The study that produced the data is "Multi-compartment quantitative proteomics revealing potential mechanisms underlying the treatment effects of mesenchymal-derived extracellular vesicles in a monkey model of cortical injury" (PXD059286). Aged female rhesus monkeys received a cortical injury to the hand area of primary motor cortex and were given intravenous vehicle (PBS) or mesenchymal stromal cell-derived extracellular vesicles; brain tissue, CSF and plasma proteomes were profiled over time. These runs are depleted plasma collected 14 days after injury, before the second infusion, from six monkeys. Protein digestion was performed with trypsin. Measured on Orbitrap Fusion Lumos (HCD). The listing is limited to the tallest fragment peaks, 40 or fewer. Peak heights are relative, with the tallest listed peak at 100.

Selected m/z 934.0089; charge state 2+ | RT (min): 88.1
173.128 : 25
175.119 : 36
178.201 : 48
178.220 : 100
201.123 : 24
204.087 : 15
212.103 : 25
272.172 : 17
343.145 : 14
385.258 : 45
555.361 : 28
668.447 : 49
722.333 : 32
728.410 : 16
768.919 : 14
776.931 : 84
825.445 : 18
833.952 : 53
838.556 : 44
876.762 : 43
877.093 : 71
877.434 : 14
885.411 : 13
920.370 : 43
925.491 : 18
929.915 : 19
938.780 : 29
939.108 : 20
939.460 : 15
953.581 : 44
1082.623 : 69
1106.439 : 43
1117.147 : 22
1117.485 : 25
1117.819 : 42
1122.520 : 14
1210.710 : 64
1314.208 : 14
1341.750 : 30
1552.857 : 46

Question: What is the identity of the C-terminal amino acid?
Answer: Arginine, R.

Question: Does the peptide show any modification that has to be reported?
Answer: No modification to report.

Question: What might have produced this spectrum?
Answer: TVNPNMKEDGILGPIIR
ID confidence: very high

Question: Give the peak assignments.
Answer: 173.128 (a2) | 175.119 (y1) | 201.123 (b2) | 212.103 (int NP) | 343.145 (int PNM) | 555.361 (y5) | 668.447 (y6) | 728.410 (y13 2+) | 776.931 (y14 2+) | 825.445 (y15-NH3 2+) | 833.952 (y15 2+) | 838.556 (y8) | 925.491 (p-NH3 2+) | 953.581 (y9) | 1082.623 (y10) | 1210.710 (y11) | 1341.750 (y12) | 1552.857 (y14)

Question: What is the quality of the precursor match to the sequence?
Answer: Computed m/z 934.0089, giving 0.0 ppm error.

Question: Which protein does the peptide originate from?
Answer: Coagulation factor V (EGK_01948, G7MFA4), residues 408 to 424; it is shared, with other genes numbering 1.

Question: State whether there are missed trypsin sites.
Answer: The count is 1, after K7.

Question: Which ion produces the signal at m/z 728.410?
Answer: That's y13 2+ at m/z 728.410, in other words the last 13 residues (NMKEDGILGPIIR), charge 2+.